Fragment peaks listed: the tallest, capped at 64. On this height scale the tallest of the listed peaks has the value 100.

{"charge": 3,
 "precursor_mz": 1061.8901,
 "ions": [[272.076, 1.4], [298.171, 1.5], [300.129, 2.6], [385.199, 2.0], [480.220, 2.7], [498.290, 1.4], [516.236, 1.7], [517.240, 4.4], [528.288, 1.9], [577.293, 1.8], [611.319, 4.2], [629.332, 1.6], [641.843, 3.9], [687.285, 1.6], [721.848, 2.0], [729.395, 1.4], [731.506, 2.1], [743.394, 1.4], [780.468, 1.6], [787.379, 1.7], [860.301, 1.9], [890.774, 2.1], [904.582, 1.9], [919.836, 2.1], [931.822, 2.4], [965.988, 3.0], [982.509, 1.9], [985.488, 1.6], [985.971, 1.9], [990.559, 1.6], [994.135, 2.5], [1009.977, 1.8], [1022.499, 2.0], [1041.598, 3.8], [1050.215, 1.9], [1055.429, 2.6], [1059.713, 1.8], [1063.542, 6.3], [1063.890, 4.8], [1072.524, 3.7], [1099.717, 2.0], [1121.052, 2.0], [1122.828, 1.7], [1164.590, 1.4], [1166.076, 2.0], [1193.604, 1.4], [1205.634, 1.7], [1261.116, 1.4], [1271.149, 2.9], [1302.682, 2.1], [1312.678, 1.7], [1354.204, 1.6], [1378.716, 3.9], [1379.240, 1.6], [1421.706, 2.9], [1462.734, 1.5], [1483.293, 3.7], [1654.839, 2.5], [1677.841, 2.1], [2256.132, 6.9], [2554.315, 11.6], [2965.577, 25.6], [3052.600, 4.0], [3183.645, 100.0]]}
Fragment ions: 577.293 [y10²⁺] | 611.319 [b6-H2O] | 629.332 [b6] | 1022.499 [y17²⁺] | 1041.598 [b10] | 1462.734 [b26²⁺] | 1483.293 [y26²⁺] | 2256.132 [y19] | 2965.577 [y26] | 3052.600 [y27] | 3183.645 [precursor]
Possible peptides:
  MSPLSIVTVLVDKIDMC[+57.0215]KHSLSPEQDIK (probable, 90%)
Precursor mass error: +3.0 ppm | Cleavages seen: 8 of 27 | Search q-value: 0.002 | Protein's organism: Mus musculus

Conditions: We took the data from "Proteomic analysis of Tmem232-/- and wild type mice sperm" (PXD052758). The sample comes from Mus musculus. Sample details: material: sperm from caudal epididymis; time: 8 weeks old; multiplexed genotypes: Tmem232 knockout and wild type. Digestion enzyme: trypsin. The data come from timsTOF Pro. Charge deconvolution was applied to those fragments whose charge was readable.